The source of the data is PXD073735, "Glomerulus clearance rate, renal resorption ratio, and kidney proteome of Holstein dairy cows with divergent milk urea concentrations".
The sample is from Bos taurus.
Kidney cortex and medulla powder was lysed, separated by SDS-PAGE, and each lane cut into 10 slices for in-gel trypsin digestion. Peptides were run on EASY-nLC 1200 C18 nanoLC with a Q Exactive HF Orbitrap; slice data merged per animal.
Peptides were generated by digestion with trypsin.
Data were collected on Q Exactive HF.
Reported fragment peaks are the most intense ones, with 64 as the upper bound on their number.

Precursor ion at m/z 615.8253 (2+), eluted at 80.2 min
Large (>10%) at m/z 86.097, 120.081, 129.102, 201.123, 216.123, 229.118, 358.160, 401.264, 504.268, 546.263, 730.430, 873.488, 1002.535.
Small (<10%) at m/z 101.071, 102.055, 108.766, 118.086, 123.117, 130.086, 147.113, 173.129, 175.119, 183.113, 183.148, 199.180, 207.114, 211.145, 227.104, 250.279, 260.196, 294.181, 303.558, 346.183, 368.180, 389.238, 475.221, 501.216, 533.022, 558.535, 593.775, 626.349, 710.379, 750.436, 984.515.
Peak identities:
mz,ion
147.11,y1+
260.20,y2+
389.24,y3+
504.27,y4+
730.43,y6+
873.49,y7+
1002.54,y8+
229.12,b2+
358.16,b3+
501.22,b4+
129.10,y1-H2O+
130.09,y1-NH3+
984.52,y8-H2O+
201.12,a2+
86.10,Imm-L/I
102.06,Imm-E
Ranked matches: {"DIEE[Methyl]IIDELK": 0.90}
PTMs: methylation on E4
Calculated mass: 1229.6391 Da
Intensity explained: 63%
Bonds covered: 7 of 9